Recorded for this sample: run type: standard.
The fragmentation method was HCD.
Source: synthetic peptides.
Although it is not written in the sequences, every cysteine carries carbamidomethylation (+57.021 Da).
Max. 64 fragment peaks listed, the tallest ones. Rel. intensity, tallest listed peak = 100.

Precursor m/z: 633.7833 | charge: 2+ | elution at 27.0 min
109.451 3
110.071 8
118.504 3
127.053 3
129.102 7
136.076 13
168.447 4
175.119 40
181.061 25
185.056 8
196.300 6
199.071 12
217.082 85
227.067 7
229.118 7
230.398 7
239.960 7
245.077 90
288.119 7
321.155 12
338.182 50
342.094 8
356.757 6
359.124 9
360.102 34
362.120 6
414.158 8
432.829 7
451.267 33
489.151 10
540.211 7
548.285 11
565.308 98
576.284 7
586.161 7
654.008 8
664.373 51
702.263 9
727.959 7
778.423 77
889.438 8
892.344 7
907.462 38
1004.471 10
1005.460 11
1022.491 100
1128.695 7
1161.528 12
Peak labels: 175.119 [y1+ +R], 338.182 [y2+ +Y], 451.267 [y3+ +I], 565.308 [y4+ +N], 664.373 [y5+ +V], 778.423 [y6+ +N], 907.462 [y7+ +E], 1022.491 [y8+ +D], 245.077 [b2+ +DE], 360.102 [b3+ +D], 489.151 [b4+ +E], 702.263 [b6+ +NV], 321.155 [y2-NH3+], 548.285 [y4-NH3+], 1004.471 [y8-H2O+], 1005.460 [y8-NH3+], 227.067 [b2-H2O+], 342.094 [b3-H2O+], 586.161 [b5-NH3+], 217.082 [a2+], 136.076 [immonium Y]
Proposed peptides:
  DEDENVNIYR - 0.99
Modifications: none
Molecular formula: C52H79N15O22
Error: -0.3 ppm
Matched intensity: 80%
Stretches of unproven order: D1-E2